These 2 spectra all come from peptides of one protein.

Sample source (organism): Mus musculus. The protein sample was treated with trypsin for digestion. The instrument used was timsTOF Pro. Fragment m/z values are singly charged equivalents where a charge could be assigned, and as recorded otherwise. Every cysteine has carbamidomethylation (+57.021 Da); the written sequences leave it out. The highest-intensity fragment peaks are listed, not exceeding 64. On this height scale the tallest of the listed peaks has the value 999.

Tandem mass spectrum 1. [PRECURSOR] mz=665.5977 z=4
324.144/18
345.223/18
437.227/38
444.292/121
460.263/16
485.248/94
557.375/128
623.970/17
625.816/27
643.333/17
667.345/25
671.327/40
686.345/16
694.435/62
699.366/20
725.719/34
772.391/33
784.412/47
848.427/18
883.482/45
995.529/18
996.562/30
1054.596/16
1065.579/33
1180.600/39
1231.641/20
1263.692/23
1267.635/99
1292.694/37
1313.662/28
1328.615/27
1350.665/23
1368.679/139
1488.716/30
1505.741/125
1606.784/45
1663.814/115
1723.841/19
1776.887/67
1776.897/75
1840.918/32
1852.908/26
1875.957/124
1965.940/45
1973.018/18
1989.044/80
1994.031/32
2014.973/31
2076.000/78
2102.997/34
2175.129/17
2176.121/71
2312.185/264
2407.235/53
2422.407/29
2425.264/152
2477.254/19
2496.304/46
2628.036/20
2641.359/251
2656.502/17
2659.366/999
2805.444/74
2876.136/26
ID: YALHWLVLGTHTSDEQNHLVVAR (almost certain)
Peak annotations:
324.144/18 internal HW
345.223/18 y3
437.227/38 internal LHW
444.292/121 y4
460.263/16 y8-NH3++
485.248/94 b4
557.375/128 y5
623.970/17 n/a
625.816/27 y11-NH3++
643.333/17 a5
667.345/25 n/a
671.327/40 b5
686.345/16 n/a
694.435/62 y6
699.366/20 n/a
725.719/34 y19+++
772.391/33 b20+++
784.412/47 b6
848.427/18 n/a
883.482/45 b7
995.529/18 n/a
996.562/30 b8
1054.596/16 n/a
1065.579/33 y9
1180.600/39 y10
1231.641/20 n/a
1263.692/23 n/a
1267.635/99 y11
1292.694/37 n/a
1313.662/28 n/a
1328.615/27 n/a
1350.665/23 y12-H2O
1368.679/139 y12
1488.716/30 y13-NH3
1505.741/125 y13
1606.784/45 y14
1663.814/115 y15
1723.841/19 b15
1776.887/67 n/a
1776.897/75 y16
1840.918/32 n/a
1852.908/26 n/a
1875.957/124 y17
1965.940/45 b17
1973.018/18 n/a
1989.044/80 y18
1994.031/32 n/a
2014.973/31 n/a
2076.000/78 n/a
2102.997/34 b18
2175.129/17 y19
2176.121/71 n/a
2312.185/264 y20
2407.235/53 y21-H2O
2422.407/29 n/a
2425.264/152 y21
2477.254/19 n/a
2496.304/46 y22
2628.036/20 n/a
2641.359/251 n/a
2656.502/17 n/a
2659.366/999 precursor
2805.444/74 n/a
2876.136/26 n/a

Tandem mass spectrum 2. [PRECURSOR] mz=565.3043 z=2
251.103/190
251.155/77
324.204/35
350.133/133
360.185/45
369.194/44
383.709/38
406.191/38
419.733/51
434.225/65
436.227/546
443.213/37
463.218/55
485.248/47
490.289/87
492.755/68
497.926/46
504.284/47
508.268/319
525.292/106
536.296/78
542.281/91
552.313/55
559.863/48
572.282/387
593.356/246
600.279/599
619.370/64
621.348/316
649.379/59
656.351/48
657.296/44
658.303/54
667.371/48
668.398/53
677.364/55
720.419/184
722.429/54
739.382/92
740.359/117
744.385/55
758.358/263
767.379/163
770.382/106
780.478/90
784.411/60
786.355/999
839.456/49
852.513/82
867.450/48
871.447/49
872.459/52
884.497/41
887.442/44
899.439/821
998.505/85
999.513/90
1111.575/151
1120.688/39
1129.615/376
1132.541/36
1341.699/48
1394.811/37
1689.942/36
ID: DYALHWLVL (almost certain)
Peak annotations:
251.103/190 a2
251.155/77 n/a
324.204/35 n/a
350.133/133 b3
360.185/45 n/a
369.194/44 n/a
383.709/38 n/a
406.191/38 n/a
419.733/51 n/a
434.225/65 n/a
436.227/546 n/a
443.213/37 n/a
463.218/55 b4
485.248/47 internal YALH
490.289/87 n/a
492.755/68 n/a
497.926/46 n/a
504.284/47 n/a
508.268/319 internal ALHW
525.292/106 n/a
536.296/78 internal HWLV
542.281/91 n/a
552.313/55 n/a
559.863/48 n/a
572.282/387 a5
593.356/246 n/a
600.279/599 b5
619.370/64 n/a
621.348/316 n/a
649.379/59 n/a
656.351/48 n/a
657.296/44 n/a
658.303/54 n/a
667.371/48 n/a
668.398/53 n/a
677.364/55 n/a
720.419/184 n/a
722.429/54 n/a
739.382/92 n/a
740.359/117 n/a
744.385/55 n/a
758.358/263 a6
767.379/163 n/a
770.382/106 n/a
780.478/90 y6
784.411/60 n/a
786.355/999 b6
839.456/49 n/a
852.513/82 n/a
867.450/48 n/a
871.447/49 a7
872.459/52 n/a
884.497/41 n/a
887.442/44 n/a
899.439/821 b7
998.505/85 b8
999.513/90 b8 isotope
1111.575/151 n/a
1120.688/39 n/a
1129.615/376 n/a
1132.541/36 n/a
1341.699/48 n/a
1394.811/37 n/a
1689.942/36 n/a

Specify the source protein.
Histone-binding protein RBBP7 (Rbbp7, Q60973).

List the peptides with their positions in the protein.
DYALHWLVL (59-67), YALHWLVLGTHTSDEQNHLVVAR (60-82).

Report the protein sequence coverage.
24 of 425 residues, which is 6%.